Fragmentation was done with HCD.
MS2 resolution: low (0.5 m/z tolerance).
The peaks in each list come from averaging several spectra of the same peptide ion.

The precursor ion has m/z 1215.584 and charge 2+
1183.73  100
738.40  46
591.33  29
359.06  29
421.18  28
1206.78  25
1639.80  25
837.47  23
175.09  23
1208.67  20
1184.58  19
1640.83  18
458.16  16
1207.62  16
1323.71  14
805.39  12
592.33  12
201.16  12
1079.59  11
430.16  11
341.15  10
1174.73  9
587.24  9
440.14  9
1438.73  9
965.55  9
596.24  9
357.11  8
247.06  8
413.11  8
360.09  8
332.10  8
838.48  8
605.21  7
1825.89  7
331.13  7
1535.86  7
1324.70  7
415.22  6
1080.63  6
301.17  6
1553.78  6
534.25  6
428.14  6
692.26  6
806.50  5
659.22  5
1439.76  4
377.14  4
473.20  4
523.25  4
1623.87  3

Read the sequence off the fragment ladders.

The precursor, m/z 1215.584 with charge state 2+, has neutral mass 2429.153 Da.

y ions: C-terminus first, starting mass water plus a proton (19.018):
y1 175.09: +156.07 = R
y3 421.18: +246.09 = maybe D + M, or F + V, or M(+15.99) + V; order not shown
y4 534.25: +113.07 = L/I
y5 591.33: +57.08 = G
y6 738.40: +147.07 = F
y7 837.47: +99.07 = V
y8 965.55: +128.08 = K/Q
y9 1079.59: +114.04 = N
y10 1208.67: +129.08 = E
y11 1323.71: +115.04 = D
y12 1438.73: +115.02 = D
y14 1639.80: +201.07 = maybe N + S; order not shown
y(n) 1825.89: +186.09 = maybe W, or A + D, or E + G, or S + V; order not shown
Last y -> MH+ (whole peptide): 604.27 = an unread stretch

b ladder (N-terminus first), start = proton (1.007):
b(n) 359.06: +358.05 = an unread stretch
b(n) 458.16: +99.10 = V
b(n) 605.21: +147.05 = a mass that would fit F, or M(+15.99)
b(n) 692.26: +87.05 = S

Between the cleavages of b 692.26 and y 1639.80, by the precursor mass: 99.11 = V

Result: {358.05}V{147.05}SV{201.07}DDEN(K/Q)VFGL{246.09}R, incomplete where a mass is shown. L = Leu or Ile.

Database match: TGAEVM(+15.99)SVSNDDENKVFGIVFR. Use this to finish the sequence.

Gap 358.05 -> TGAE (358.149)
Gap 147.05 -> M(+15.99) (147.035)
Gap 201.07 -> SN (201.075)
Gap 246.09 -> VF (246.137)
Peptide mass: 2429.153 Da (calculated).

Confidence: 0.99
Fragment annotation:
175.09: y1
331.13: a4
341.15: b4-18
359.06: b4
360.09: b4 13C
421.18: y3
430.16: a5
440.14: b5-18
458.16: b5
534.25: y4
587.24: b6-18
591.33: y5
592.33: y5 13C
605.21: b6
692.26: b7
738.40: y6
837.47: y7
838.48: y7 13C
965.55: y8
1079.59: y9
1080.63: y9 13C
1206.78: prec-18^2
1208.67: y10
1323.71: y11
1324.70: y11 13C
1438.73: y12
1439.76: y12 13C
1535.86: y13-17
1639.80: y14
1640.83: y14 13C
1825.89: y16